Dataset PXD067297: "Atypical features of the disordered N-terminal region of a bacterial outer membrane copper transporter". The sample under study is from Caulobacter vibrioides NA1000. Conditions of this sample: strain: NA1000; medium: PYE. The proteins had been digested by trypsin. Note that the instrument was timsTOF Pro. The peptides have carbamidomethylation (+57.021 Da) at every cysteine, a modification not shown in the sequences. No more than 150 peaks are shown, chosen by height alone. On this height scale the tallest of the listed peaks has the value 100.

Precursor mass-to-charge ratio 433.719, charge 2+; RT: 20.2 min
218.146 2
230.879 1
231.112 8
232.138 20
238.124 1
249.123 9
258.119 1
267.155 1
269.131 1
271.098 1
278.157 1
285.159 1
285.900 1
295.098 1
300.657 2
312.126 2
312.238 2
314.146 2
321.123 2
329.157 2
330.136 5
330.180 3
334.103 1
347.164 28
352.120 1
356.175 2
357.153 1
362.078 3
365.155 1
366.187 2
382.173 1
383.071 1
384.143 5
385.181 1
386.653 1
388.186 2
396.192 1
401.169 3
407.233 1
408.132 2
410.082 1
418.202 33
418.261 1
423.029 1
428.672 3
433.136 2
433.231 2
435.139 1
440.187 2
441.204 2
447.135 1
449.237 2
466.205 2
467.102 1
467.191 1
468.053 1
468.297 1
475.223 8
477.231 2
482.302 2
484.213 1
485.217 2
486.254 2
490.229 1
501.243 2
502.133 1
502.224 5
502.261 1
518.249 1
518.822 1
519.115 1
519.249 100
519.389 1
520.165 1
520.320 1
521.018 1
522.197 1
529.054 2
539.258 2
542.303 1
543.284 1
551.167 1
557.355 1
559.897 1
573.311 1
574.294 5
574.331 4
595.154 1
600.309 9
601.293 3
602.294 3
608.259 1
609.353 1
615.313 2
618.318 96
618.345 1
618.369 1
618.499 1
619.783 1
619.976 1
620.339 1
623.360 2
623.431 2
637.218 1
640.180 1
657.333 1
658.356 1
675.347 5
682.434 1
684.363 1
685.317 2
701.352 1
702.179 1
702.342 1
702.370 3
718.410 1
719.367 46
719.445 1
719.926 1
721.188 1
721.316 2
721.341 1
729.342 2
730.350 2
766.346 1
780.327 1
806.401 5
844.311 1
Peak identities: b2-18 = 231.112, y2 = 232.138, b2 = 249.123, y6-18^2+ = 300.657, y3-18 = 329.157, y3-17 = 330.136, y3 = 347.164, y4-17 = 401.169, y4 = 418.202, b4 = 449.237, b5-18 = 502.261, y6-18 = 600.309, y6-17 = 601.293, y6-17 M+1 = 602.294, y6 = 618.318, y7-18 = 701.352, y7-17 = 702.342, y7 = 719.367
Sequence: FTLSADGR (secure)
Molecular formula: C37H59N11O13 | Calculated monoisotopic mass: 865.4294 Da | Intensity explained: 50% | Cleavage: one end was not made by the enzyme